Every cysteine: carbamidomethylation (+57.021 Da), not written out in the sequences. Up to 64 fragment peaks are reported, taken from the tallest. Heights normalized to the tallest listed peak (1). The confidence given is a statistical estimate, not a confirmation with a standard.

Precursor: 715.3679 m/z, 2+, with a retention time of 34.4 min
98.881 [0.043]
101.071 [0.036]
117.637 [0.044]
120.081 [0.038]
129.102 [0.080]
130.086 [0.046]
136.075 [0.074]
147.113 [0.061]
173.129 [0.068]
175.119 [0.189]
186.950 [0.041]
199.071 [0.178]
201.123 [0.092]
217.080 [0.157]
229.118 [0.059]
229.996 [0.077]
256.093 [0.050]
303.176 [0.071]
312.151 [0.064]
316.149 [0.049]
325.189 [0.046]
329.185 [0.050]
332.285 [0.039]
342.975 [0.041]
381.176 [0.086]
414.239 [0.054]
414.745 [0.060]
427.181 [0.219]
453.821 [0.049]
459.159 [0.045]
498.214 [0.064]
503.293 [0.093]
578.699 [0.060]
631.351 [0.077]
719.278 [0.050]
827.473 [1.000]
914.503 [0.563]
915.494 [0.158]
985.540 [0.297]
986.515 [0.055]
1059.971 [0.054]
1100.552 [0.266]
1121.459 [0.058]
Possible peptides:
  ESLDASPVQSLQR (prob. 99%)
Mods: none | Elemental formula: C59H100N18O23 | Monoisotopic mass: 1428.7209 Da | Share of listed intensity explained: 68% | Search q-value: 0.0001 | Protein match: mannosyl-oligosaccharide glucosidase (TGGT1_242020, S7URJ1) | Residues: 486-498 | Protein's organism: Toxoplasma gondii | Residues the ladder does not order: E1-S2, L3-D4, P7-V8, S10-L11
What each peak is: 175.119 is y1 | 303.176 is y2 | 503.293 is y4 | 631.351 is y5 | 827.473 is y7 | 414.239 is y7^2 | 914.503 is y8 | 985.540 is y9 | 217.080 is b2 | 199.071 is b2-H2O | 312.151 is b3-H2O | 427.181 is b4-H2O | 498.214 is b5-H2O | 173.129 is int. SL-CO | 201.123 is int. SL | 229.118 is int. LD | 316.149 is int. SLD | 325.189 is int. PVQ | 101.071 is imm Q

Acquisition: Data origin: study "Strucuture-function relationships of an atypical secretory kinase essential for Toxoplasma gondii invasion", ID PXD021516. The sample was obtained from Toxoplasma gondii GT1. Toxoplasma gondii tachyzoites with the rhoptry kinase RON13 knocked down were compared with parental parasites. RON4 was immunoprecipitated and analysed by mass spectrometry to study the RON complex. The study aims to show how RON13 affects phosphorylation and invasion. Proteins were cut into peptides with trypsin. The measurements were made on Q Exactive Plus.